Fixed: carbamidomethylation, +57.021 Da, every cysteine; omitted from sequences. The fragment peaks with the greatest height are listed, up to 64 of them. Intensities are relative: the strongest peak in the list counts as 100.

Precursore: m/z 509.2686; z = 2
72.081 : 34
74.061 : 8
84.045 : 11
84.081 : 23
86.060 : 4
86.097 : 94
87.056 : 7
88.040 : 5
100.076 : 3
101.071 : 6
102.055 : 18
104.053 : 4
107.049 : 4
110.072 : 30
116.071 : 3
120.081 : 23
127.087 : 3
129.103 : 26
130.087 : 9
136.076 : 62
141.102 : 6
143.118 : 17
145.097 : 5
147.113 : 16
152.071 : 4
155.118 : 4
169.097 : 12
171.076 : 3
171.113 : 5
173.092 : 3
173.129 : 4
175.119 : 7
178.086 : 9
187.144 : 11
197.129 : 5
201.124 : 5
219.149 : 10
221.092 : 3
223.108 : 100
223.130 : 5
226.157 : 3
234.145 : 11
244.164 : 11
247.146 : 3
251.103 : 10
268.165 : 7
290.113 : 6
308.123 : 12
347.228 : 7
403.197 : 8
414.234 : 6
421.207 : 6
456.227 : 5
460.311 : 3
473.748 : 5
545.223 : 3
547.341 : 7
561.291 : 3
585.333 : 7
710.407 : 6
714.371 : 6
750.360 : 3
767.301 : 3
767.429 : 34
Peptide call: SYGYSLLSK (almost certain, 99%)
Mods: none | Molecular formula: C47H72N10O15 | Calculated monoisotopic mass: 1016.5179 Da | Precursor error: +4.7 ppm | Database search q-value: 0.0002 | Protein: HTH OST-type domain-containing protein (ANACAC_01404, B0MCW2) | Protein's organism: Anaerostipes caccae | Stretches of unproven order: S1-Y2
Matched peaks:
a2+ 223.11
L/I immonium 86.10
Y immonium 136.08
y7+ 767.43
y1-H2O+ 129.10
K-NH3 immonium 84.08
y1+ 147.11
b3+ 308.12
y2+ 234.15
b2+ 251.10
y1-NH3+ 130.09
y3+ 347.23
y5+ 547.34
b3-H2O+ 290.11
y6+ 710.41
int. GYSL 421.21
int. SL 201.12
int. SL-CO 173.13
int. YG 221.09
y4+ 460.31

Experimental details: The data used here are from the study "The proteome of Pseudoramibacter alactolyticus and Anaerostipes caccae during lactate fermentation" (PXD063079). The study's record names Anaerostipes caccae and Pseudoramibacter alactolyticus. Sample details: material: cells; time: mid-exponential phase. Proteins were subjected to digestion with trypsin. Instrument: Q Exactive, HCD.